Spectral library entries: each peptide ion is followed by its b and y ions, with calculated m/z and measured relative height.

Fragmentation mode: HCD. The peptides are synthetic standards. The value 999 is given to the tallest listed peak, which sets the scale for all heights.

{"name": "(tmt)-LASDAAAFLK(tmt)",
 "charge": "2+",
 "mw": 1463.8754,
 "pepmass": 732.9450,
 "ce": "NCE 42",
 "mass": [343.254, 376.276, 414.291, 489.360, 501.323, 616.350, 636.428, 687.387, 707.465, 758.425, 778.502, 829.462, 849.540, 964.567, 976.530, 1051.599, 1122.636],
 "rel_int": [969, 999, 400, 380, 170, 859, 280, 380, 170, 450, 90, 360, 110, 30, 80, 30, 20],
 "assignment": ["b1", "y1", "b2", "y2", "b3", "b4", "y3", "b5", "y4", "b6", "y5", "b7", "y6", "y7", "b8", "y8", "y9"]}

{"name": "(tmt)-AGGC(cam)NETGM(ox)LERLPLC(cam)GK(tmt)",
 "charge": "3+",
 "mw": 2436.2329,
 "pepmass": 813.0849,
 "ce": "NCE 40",
 "mass": [297.168, 301.207, 353.710, 358.229, 376.276, 402.236, 415.250, 433.297, 458.778, 536.829, 575.281, 593.328, 601.350, 657.892, 689.324, 706.412, 803.465, 818.366, 916.549, 919.414, 976.436, 1031.490, 1123.471],
 "rel_int": [30, 310, 20, 120, 220, 70, 110, 300, 20, 210, 150, 440, 60, 100, 240, 150, 999, 310, 260, 150, 210, 50, 40],
 "assignment": ["y3²⁺", "b1", "y4²⁺", "b2", "y1", "y5²⁺", "b3", "y2", "y6²⁺", "y7²⁺", "b4", "y3", "y8²⁺", "y9²⁺", "b5", "y4", "y5", "b6", "y6", "b7", "b8", "b17²⁺", "b9"]}

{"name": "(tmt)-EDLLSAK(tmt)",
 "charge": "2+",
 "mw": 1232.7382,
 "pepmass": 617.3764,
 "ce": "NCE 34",
 "mass": [359.213, 376.276, 447.313, 474.240, 534.345, 587.324, 647.429, 700.408, 760.513, 787.440, 858.477, 875.540],
 "rel_int": [310, 350, 240, 999, 539, 390, 400, 440, 629, 210, 110, 310],
 "assignment": ["b1", "y1", "y2", "b2", "y3", "b3", "y4", "b4", "y5", "b5", "b6", "y6"]}

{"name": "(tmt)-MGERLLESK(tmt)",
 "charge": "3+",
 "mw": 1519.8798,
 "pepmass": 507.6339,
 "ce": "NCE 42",
 "mass": [352.192, 361.211, 376.276, 408.734, 418.232, 463.308, 465.276, 487.813, 529.797, 547.275, 573.313, 580.845, 592.350, 705.434, 818.518, 1145.619],
 "rel_int": [420, 340, 999, 40, 240, 979, 60, 160, 160, 430, 90, 190, 799, 390, 200, 20],
 "assignment": ["b4²⁺", "b1", "y1", "b5²⁺", "b2", "y2", "b6²⁺", "y6²⁺", "b7²⁺", "b3", "b8²⁺", "y8²⁺", "y3", "y4", "y5", "b8"]}

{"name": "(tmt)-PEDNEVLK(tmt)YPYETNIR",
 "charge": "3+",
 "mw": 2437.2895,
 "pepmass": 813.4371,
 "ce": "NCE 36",
 "mass": [175.119, 288.203, 402.246, 456.266, 503.294, 571.292, 632.336, 685.335, 692.398, 706.890, 763.432, 773.930, 795.400, 812.967, 822.456, 877.488, 892.452, 903.988, 913.446, 934.509, 968.509, 992.023, 1019.033, 1026.531, 1055.516, 1056.544, 1076.054, 1132.596, 1412.774, 1525.858],
 "rel_int": [638, 83, 55, 236, 416, 791, 83, 194, 985, 250, 264, 708, 139, 361, 42, 111, 999, 111, 305, 430, 236, 139, 69, 236, 611, 389, 222, 361, 139, 83],
 "assignment": ["y1", "y2", "y3", "b2", "y4", "b3", "y5", "b4", "b8²⁺", "y9²⁺", "y10²⁺", "b9²⁺", "y6", "y11²⁺", "b10²⁺", "y12²⁺", "y7", "b11²⁺", "b6", "y13²⁺", "b12²⁺", "y14²⁺", "b13²⁺", "b7", "y8", "y15²⁺", "b14²⁺", "b15²⁺", "y9", "y10"]}

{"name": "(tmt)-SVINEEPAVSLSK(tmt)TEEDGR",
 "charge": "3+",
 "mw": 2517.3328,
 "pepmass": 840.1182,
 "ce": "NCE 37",
 "mass": [175.119, 232.140, 317.202, 347.167, 416.271, 476.210, 529.355, 532.283, 575.799, 605.253, 632.341, 643.398, 675.857, 706.300, 725.391, 772.440, 809.436, 873.957, 901.483, 907.027, 938.479, 957.551, 995.500, 998.536, 1022.072, 1052.042, 1063.558, 1069.573, 1086.594, 1101.576, 1144.107, 1150.590, 1168.641, 1172.618, 1263.674, 1350.706, 1449.775, 1520.812, 1617.865],
 "rel_int": [110, 999, 270, 130, 350, 80, 260, 20, 30, 40, 50, 210, 70, 60, 50, 270, 320, 50, 420, 20, 10, 10, 40, 20, 20, 40, 20, 80, 30, 20, 110, 50, 30, 60, 30, 60, 20, 20, 40],
 "assignment": ["y1", "y2", "b1", "y3", "b2", "y4", "b3", "y7²⁺", "y8²⁺", "y5", "y9²⁺", "b4", "y10²⁺", "y6", "y11²⁺", "b5", "y13²⁺", "y14²⁺", "b6", "b13²⁺", "y15²⁺", "b14²⁺", "y16²⁺", "b7", "b15²⁺", "y17²⁺", "y7", "b8", "b16²⁺", "y18²⁺", "b17²⁺", "y8", "b9", "b18²⁺", "y9", "y10", "y11", "y12", "y13"]}

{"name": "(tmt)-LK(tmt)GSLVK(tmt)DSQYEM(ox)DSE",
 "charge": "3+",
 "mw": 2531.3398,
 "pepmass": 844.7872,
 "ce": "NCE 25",
 "mass": [148.060, 235.092, 343.254, 350.119, 350.760, 379.270, 479.328, 497.155, 528.863, 626.197, 707.492, 765.005, 789.261, 808.521, 872.550, 954.082, 1004.351, 1018.603, 1092.121, 1149.635],
 "rel_int": [77, 92, 31, 46, 61, 46, 92, 154, 123, 31, 154, 999, 92, 92, 369, 307, 108, 354, 108, 61],
 "assignment": ["y1", "y2", "b1", "y3", "b2²⁺", "b3²⁺", "b5²⁺", "y4", "b6²⁺", "y5", "b7²⁺", "b8²⁺", "y6", "b9²⁺", "b10²⁺", "b11²⁺", "y8", "b12²⁺", "b13²⁺", "b14²⁺"]}

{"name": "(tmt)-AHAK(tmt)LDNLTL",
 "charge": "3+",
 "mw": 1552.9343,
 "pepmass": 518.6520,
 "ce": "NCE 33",
 "mass": [132.102, 219.637, 233.150, 255.155, 301.207, 433.784, 438.266, 460.277, 490.326, 509.303, 547.840, 604.861, 661.403, 711.927],
 "rel_int": [88, 44, 252, 22, 33, 165, 55, 77, 99, 11, 351, 999, 362, 66],
 "assignment": ["y1", "b2²⁺", "y2", "b3²⁺", "b1", "b4²⁺", "b2", "y4", "b5²⁺", "b3", "b6²⁺", "b7²⁺", "b8²⁺", "b9²⁺"]}

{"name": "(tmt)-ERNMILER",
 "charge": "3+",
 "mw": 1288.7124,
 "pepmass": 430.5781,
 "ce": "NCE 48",
 "mass": [175.119, 258.161, 304.162, 315.182, 359.213, 380.702, 417.246, 437.244, 466.261, 515.314, 530.330, 629.357, 661.370, 760.397, 775.413],
 "rel_int": [999, 260, 160, 400, 190, 160, 350, 40, 10, 30, 120, 20, 40, 30, 40],
 "assignment": ["y1", "b2²⁺", "y2", "b3²⁺", "b1", "b4²⁺", "y3", "b5²⁺", "y7²⁺", "b2", "y4", "b3", "y5", "b4", "y6"]}

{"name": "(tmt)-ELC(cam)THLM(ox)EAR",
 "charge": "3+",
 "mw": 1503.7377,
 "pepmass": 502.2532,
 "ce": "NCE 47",
 "mass": [175.119, 246.156, 359.213, 375.199, 435.721, 472.297, 492.263, 522.234, 632.328, 635.318, 733.375, 870.434],
 "rel_int": [500, 859, 999, 150, 130, 709, 60, 30, 569, 20, 270, 10],
 "assignment": ["y1", "y2", "b1", "y3", "b5²⁺", "b2", "b6²⁺", "y4", "b3", "y5", "b4", "b5"]}

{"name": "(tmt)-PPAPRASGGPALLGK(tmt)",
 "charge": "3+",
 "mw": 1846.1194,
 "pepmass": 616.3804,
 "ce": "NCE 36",
 "mass": [327.223, 374.737, 376.276, 410.256, 414.281, 433.297, 453.772, 482.282, 495.313, 510.793, 546.381, 559.319, 594.838, 628.388, 651.380, 659.465, 676.914, 707.922, 712.433, 730.502, 736.433, 760.959, 827.555, 884.577, 941.598, 1020.579, 1028.630, 1099.667, 1117.632, 1188.669, 1301.753, 1414.837, 1471.858, 1520.911],
 "rel_int": [54, 164, 254, 18, 54, 999, 36, 36, 254, 91, 726, 91, 345, 36, 418, 291, 109, 254, 54, 109, 73, 763, 145, 54, 54, 54, 54, 73, 18, 73, 73, 54, 18, 36],
 "assignment": ["b1", "b5²⁺", "y1", "b6²⁺", "y6²⁺", "y2", "b7²⁺", "b8²⁺", "b3", "b9²⁺", "y3", "b10²⁺", "b11²⁺", "y11²⁺", "b12²⁺", "y4", "y12²⁺", "b13²⁺", "y13²⁺", "y5", "b14²⁺", "y14²⁺", "y6", "y7", "y8", "b9", "y9", "y10", "b10", "b11", "b12", "b13", "b14", "y14"]}